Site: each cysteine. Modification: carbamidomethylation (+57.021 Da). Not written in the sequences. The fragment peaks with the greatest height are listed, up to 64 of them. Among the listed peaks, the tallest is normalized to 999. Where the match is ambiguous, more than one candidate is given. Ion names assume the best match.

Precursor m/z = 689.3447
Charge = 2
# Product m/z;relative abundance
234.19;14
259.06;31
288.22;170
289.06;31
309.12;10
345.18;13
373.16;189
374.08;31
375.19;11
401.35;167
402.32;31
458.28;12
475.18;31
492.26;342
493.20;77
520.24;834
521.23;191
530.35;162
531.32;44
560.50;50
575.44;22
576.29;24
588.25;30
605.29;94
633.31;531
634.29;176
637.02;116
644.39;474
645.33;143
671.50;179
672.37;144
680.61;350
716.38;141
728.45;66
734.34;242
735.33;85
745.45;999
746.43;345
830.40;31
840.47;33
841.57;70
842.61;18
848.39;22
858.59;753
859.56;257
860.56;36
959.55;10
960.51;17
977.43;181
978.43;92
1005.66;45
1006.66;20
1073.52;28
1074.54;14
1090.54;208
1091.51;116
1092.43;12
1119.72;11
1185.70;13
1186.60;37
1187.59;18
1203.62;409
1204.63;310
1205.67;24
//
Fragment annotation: y2 +IR 288.22 | y3 +L 401.35 | y4 +E 530.35 | y5 +N 644.39 | y6 +T 745.45 | y7 +L 858.59 | y8 +F 1005.66 | y9^2 +N 560.50 | b2 +[-17.0265]-QM[+15.9949] 259.06 | b3 +N 373.16 | b4 +F 520.24 | b5 +L 633.31 | b6 +T 734.34 | b7 +N 848.39 | b8 +E 977.43 | b9 +L 1090.54 | b10 +I 1203.62 | y6-17 728.45 | y7-18 840.47 | y7-17 841.57 | b6-18 716.38 | b7-18 830.40 | b9-17 1073.52 | b10-17 1186.60 | a3 345.18 | a4 492.26 | a5 605.29 | precursor-18^2 680.61 | b3 M+1 374.08 | y3 M+1 402.32 | b4 M+1 521.23 | y4 M+1 531.32 | b5 M+1 634.29 | y5 M+1 645.33 | b6 M+1 735.33 | y6 M+1 746.43 | y7-17 M+1 842.61 | y7 M+1 859.56 | b8 M+1 978.43 | y8 M+1 1006.66 | b9-17 M+1 1074.54 | b9 M+1 1091.51 | b10-17 M+1 1187.59 | b10 M+1 1204.63
Proposed peptide: [-17.0265]-QM[+15.9949]NFLTNELIR (prob. 99%)
PTMs: cyclisation to pyroglutamate on the N-terminus and oxidation on M2
Precursor error: -0.7 ppm
Bonds covered: 9 of 10
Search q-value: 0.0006
Measured neutral mass: 1376.675 Da
Residues whose order the peaks leave open: Q1-M2

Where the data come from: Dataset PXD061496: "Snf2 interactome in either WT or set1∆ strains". The sample was sourced from Saccharomyces cerevisiae. The study asks whether the histone H3K4 methyltransferase complex SET1C/COMPASS interacts with and methylates the SWI/SNF remodeler subunit Snf2 in vivo. GFP-tagged Snf2 was affinity-purified with GFP nanobodies from wild-type and set1 deletion yeast strains (three biological replicates each, plus untagged controls), and co-purifying proteins and modifications were identified by LC-MS/MS. Conditions of this sample: material: Snf2-GFP affinity purification; extract: GFP nanobody pull-down, in-gel trypsin digest. The peptides come from proteins digested with trypsin. Instrument for these spectra: Orbitrap Fusion. Fragment masses are of low resolution, good to about 0.5 m/z.